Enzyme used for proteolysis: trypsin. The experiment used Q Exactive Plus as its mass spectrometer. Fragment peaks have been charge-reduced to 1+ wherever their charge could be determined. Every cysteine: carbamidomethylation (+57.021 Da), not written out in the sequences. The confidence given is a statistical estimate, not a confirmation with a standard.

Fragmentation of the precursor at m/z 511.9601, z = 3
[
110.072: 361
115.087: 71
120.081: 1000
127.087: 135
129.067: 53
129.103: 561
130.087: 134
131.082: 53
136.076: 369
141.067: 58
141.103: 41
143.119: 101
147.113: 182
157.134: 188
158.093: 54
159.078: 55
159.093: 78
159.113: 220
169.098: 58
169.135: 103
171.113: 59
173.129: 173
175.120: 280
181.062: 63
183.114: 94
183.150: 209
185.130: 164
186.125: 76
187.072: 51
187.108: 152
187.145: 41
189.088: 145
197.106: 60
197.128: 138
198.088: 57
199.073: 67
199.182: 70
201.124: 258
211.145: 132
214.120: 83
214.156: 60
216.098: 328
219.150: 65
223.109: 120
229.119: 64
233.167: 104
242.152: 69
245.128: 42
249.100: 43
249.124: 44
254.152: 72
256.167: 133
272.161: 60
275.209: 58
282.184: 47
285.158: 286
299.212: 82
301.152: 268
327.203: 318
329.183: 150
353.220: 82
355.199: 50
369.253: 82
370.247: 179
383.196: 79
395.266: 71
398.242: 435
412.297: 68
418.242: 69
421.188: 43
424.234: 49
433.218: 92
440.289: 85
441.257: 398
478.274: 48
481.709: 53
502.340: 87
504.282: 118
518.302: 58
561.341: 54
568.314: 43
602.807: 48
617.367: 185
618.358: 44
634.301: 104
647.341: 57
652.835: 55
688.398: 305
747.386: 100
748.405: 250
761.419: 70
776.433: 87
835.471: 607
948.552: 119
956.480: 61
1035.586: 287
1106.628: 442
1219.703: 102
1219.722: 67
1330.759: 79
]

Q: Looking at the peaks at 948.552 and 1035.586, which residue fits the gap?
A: They sit 87.034 apart, and that matches serine (S) (residue mass 87.032).

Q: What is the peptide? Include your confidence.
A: {"VSQLASLFADQVKK": 0.99}

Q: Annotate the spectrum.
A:
120.08: F immonium
835.47: y7
129.10: y1-H2O
1106.63: y10
688.40: y6
1035.59: y9
159.11: a2
617.37: y5
147.11: y1
187.11: b2
329.18: SQL internal
130.09: y1-NH3
948.55: y8
1219.70: y11
502.34: y4
1330.76: y12-NH3
254.15: LAS-H2O internal
418.24: y7^2
272.16: LAS internal
169.10: b2-H2O
275.21: y2
518.30: y9^2
568.31: b6-H2O

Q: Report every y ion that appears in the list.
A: y1, y2, y4, y5, y6, y7, y8, y9, y10 and y11.

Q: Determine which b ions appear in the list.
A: b2.

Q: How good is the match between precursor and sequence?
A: The mass error is +1.5 ppm, as the calculated m/z is 511.9594.

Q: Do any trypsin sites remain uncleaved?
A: The number of missed sites is 1: after K13.